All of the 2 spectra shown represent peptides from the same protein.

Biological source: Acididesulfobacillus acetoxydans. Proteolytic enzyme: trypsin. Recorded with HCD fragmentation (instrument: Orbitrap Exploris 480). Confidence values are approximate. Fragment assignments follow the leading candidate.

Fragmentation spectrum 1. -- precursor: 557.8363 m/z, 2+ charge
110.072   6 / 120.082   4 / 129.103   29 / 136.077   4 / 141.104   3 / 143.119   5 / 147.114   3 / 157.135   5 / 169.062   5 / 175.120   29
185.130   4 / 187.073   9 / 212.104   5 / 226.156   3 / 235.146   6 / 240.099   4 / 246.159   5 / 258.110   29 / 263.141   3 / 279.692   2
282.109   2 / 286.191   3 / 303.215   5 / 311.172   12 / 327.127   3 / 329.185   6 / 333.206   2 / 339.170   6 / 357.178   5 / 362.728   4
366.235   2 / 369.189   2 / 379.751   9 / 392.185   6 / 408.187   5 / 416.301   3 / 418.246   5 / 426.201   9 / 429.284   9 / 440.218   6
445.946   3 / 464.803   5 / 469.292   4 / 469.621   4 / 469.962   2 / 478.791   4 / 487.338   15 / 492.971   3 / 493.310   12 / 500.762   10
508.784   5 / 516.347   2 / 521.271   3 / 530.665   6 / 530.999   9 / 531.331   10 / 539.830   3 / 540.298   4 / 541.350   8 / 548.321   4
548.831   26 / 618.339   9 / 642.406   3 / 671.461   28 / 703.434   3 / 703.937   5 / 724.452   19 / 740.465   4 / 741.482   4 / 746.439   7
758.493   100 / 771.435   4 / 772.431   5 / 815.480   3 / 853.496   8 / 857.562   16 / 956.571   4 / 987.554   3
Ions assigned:
y7: 758.493
b3: 258.110
y1: 175.120
y6: 671.461
p-H2O^2+: 548.831
y8: 857.562
y4: 487.338
y10^2+: 493.310
y8^2+: 429.284
y7^2+: 379.751
b2: 187.073
b5-H2O: 426.201
y5-NH3: 541.350
b4-H2O: 339.170
a4: 329.185
y9^2+: 464.803
internal-IA-CO: 157.135
y2: 303.215
b2-H2O: 169.062
b4: 357.178
b3-H2O: 240.099
internal-IA: 185.130
y3: 416.301
y2-NH3: 286.191
y5^2+: 279.692
Best hit: EGAVSIAAIKR
Chance of being right: 0.99
Also possible: -

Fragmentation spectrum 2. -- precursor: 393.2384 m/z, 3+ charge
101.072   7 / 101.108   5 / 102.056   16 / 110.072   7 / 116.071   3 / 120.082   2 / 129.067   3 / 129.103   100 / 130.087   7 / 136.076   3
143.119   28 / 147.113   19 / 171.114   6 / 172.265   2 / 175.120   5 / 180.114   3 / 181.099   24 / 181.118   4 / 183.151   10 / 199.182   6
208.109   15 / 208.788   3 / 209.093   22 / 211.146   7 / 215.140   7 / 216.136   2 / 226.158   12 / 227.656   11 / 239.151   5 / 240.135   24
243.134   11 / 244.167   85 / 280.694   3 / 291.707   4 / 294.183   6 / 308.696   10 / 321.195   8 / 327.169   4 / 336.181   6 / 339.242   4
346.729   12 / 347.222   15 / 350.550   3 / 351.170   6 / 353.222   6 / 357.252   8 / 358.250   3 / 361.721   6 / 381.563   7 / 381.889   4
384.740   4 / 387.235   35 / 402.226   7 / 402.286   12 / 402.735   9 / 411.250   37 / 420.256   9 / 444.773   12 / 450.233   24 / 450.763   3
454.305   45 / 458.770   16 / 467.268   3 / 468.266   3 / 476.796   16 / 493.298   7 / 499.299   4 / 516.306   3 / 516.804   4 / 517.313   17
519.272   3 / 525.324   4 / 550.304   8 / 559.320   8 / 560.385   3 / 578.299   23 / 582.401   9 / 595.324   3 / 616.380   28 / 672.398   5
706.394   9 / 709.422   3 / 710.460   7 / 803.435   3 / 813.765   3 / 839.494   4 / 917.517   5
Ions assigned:
y1-H2O: 129.103
y2: 244.167
y4: 454.305
y7-H2O^2+: 411.250
p-H2O^3+: 387.235
b4-H2O: 450.233
b5-H2O: 578.299
b2-NH3: 209.093
y1: 147.113
b8-H2O^2+: 458.770
y8^2+: 476.796
Imm-E: 102.056
b2-H2O: 208.109
y6-NH3^2+: 347.222
y2-H2O: 226.158
y4^2+: 227.656
internal-LE: 243.134
internal-PL-CO: 183.151
y7^2+: 420.256
b6-H2O: 706.394
y5: 582.401
b3-H2O: 321.195
y3: 357.252
internal-LE-CO: 215.140
internal-PL: 211.146
y1-NH3: 130.087
b7-H2O^2+: 402.226
a1: 101.072
y6: 710.460
Imm-K: 101.108
b8-NH3: 917.517
y5^2+: 291.707
y3-H2O: 339.242
y9^2+: 525.324
b9^2+ M+1: 516.804
y9^3+: 350.550
b9^2+: 516.306
Best hit: QPLEQKPLPK
Chance of being right: 0.99
Also possible: -

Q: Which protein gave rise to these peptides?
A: Dihydroprymidine dehydrogenase domain II, 4Fe-4S cluster (DEACI_4127, A0A8S0WRH5).

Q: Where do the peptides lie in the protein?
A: EGAVSIAAIKR (221-231), QPLEQKPLPK (571-580).

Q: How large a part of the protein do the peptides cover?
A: The coverage comes to 21 of 1471 residues, or 1%.